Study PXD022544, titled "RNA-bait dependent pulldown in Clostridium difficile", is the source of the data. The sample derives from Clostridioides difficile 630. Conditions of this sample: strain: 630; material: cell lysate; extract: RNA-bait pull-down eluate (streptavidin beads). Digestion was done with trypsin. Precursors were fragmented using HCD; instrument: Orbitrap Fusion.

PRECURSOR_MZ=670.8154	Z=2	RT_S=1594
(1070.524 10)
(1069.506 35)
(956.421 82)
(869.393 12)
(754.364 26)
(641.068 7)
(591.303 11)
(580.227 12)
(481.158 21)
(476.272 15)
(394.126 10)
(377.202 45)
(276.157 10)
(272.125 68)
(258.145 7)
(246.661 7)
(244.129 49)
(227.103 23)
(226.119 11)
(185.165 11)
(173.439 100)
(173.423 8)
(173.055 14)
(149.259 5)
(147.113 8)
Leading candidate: DGVISDYDVTEK
Confidence: confident, 99%
Modified residues: none
Formula: C57H89N13O24
Monoisotopic mass: 1339.6143 Da
Mass error: +1.4 ppm
Bonds covered: 10 of 11
Taxon: Clostridioides difficile
Measured neutral mass: 1339.616 Da
Order not shown by the fragments: D1-G2
Labelled peaks: y8 = 956.421; b3 = 272.125; a3 = 244.129; y3 = 377.202; y9 = 1069.506; y6 = 754.364; int. SDYD = 481.158; y4 = 476.272; b2 = 173.055; y7 = 869.393; y5 = 591.303; y2 = 276.157; int. DYD = 394.126; y1 = 147.113; y2-H2O = 258.145